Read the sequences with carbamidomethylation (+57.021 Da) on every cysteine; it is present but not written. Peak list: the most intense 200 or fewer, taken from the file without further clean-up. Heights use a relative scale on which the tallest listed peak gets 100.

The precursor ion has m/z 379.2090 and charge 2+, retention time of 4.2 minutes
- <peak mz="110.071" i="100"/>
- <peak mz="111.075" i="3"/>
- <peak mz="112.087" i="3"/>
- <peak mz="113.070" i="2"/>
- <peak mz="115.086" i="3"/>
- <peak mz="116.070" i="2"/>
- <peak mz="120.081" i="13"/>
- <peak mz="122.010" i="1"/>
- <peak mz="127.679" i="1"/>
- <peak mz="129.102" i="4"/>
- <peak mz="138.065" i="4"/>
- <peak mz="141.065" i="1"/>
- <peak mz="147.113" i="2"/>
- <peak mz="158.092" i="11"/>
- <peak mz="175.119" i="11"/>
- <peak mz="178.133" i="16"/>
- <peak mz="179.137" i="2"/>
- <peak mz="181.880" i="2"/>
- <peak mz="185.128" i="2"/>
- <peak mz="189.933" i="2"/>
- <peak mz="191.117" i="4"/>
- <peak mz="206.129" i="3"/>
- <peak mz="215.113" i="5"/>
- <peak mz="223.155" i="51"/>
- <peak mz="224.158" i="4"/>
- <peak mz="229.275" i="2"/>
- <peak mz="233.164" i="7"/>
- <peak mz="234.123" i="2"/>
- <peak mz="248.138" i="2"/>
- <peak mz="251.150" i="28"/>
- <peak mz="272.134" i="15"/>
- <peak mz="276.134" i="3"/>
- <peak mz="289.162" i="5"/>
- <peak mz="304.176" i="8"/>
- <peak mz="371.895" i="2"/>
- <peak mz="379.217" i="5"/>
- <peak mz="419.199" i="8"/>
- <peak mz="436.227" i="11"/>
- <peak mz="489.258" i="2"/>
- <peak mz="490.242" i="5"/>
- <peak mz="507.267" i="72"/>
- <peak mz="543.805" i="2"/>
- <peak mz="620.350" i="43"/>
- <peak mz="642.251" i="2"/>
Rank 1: HLAFGGR
Estimated probability: 0.99
Modified residues: none
Formula: C34H52N12O8
Calculated monoisotopic mass: 756.4031 Da
Mass error: +0.4 ppm
Matched intensity: 84%
Bond coverage: 5 of 6
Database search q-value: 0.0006
Neutral mass: 756.403 Da
Residues whose order the peaks leave open: none
Peak identities: imm H at 110.07, imm H isotope at 111.08, imm R-NH3 at 112.09, imm F at 120.08, y(1)-NH3 at 158.09, y(1) at 175.12, internal LA at 185.13, y(2)-NH3 at 215.11, a(2) at 223.16, a(2) isotope at 224.16, b(2) at 251.15, y(3)-NH3 at 272.13, internal AFG at 276.13, y(3) at 289.16, b(3)-H2O at 304.18, y(4)-NH3 at 419.20, y(4) at 436.23, y(5)-NH3 at 490.24, y(5) at 507.27, y(6) at 620.35

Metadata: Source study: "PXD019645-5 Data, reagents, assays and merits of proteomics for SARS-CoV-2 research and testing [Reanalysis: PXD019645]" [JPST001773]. Proteins were subjected to digestion with trypsin. The instrument was Orbitrap Fusion Lumos.